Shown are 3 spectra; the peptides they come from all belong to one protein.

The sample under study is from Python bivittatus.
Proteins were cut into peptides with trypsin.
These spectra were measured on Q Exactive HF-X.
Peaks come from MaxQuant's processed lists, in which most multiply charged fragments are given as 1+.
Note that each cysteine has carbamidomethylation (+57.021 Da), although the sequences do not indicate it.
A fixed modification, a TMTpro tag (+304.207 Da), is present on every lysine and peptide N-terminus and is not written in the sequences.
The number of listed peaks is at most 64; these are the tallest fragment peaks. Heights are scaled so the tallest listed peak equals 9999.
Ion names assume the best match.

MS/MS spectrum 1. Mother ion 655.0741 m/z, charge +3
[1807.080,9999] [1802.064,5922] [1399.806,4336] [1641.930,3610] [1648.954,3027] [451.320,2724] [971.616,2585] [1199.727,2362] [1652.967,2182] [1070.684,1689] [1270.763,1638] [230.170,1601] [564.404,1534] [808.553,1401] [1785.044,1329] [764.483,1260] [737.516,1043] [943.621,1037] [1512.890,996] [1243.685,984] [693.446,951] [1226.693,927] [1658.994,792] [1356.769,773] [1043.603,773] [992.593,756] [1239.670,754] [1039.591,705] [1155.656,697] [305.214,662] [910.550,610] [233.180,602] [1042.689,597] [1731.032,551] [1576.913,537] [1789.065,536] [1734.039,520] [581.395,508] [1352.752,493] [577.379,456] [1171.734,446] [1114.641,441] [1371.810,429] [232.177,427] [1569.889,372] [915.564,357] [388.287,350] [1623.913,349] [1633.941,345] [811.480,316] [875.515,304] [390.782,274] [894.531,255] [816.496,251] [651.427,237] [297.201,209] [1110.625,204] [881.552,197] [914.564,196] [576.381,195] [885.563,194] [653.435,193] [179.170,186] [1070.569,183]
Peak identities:
451.320 y1
564.404 y2
693.446 y3
764.483 y4
992.593 y6
1155.656 y7
1226.693 y8
737.516 b1
808.553 b2
971.616 b3
1070.684 b4
1199.727 b5
1270.763 b6
1399.806 b7
1512.890 b8
875.515 y5-H2O
943.621 a3
1042.689 a4
1171.734 a5
1371.810 a7
305.214 tag ion
Match: KAYVEAEIK
Confidence in the match: very high
Other possibilities: nothing close

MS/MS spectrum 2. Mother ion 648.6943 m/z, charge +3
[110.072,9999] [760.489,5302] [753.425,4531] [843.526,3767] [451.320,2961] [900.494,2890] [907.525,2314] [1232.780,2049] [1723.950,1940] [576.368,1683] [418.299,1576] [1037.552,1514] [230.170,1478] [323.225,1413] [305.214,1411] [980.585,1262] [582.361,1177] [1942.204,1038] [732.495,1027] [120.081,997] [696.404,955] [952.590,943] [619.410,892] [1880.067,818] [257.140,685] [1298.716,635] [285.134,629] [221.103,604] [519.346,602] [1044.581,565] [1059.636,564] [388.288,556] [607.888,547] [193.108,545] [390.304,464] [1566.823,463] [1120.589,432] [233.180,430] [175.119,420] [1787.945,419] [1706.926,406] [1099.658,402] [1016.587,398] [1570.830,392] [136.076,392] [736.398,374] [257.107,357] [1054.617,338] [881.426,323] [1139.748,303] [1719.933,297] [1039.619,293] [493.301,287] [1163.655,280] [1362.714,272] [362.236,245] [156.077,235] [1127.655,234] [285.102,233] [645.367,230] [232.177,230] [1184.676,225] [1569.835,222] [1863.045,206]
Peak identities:
451.320 y1
582.361 y2
696.404 y3
753.425 y4
900.494 y5
1037.552 y6
418.299 b1
519.346 b2
576.368 b3
760.489 b5
907.525 b6
1044.581 b7
1362.714 b10
736.398 y4-NH3
1120.589 y7-CH4SO
843.526 b6-CH4SO
980.585 b7-CH4SO
1127.655 b8-CH4SO
1184.676 b9-CH4SO
1298.716 b10-CH4SO
390.304 a1
732.495 a5
1016.587 a7
257.107 int(M[+15.9949]H-CO)
257.140 int(HF-CO)
285.102 int(M[+15.9949]H)
285.134 int(HF)
110.072 imm. H
120.081 imm. F
305.214 tag ion
Match: LTGAIM[+15.9949]HFGNMK
Confidence in the match: very high
Other possibilities: nothing close

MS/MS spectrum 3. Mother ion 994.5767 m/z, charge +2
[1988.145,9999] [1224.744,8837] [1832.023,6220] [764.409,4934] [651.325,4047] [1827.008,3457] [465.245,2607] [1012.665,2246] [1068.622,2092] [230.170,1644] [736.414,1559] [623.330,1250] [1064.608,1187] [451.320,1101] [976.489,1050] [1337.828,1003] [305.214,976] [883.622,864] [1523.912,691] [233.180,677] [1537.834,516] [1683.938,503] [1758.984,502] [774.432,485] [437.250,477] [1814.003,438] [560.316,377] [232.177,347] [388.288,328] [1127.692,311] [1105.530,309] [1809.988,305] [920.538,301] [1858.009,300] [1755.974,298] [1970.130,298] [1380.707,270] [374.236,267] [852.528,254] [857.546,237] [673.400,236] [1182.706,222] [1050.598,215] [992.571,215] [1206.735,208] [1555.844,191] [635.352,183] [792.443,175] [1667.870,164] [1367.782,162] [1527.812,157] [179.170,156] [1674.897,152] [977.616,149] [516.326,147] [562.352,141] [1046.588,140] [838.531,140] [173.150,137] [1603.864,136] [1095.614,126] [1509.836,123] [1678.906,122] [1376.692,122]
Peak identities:
451.320 y1
883.622 y2
1012.665 y3
1127.692 y4
1224.744 y5
1337.828 y6
1523.912 y7
465.245 b1
651.325 b2
764.409 b3
976.489 b5
1105.530 b6
1537.834 b7
1206.735 y5-H2O
437.250 a1
623.330 a2
736.414 a3
1509.836 a7
1988.145 prec
562.352 int(EK)
774.432 int(PDEK)
305.214 tag ion
Match: CWIPDEKK
Confidence in the match: very high
Other possibilities: nothing close

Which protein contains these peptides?
Myosin heavy chain, cardiac muscle isoform isoform X3 (LOC103050634, A0A9F2QWV4).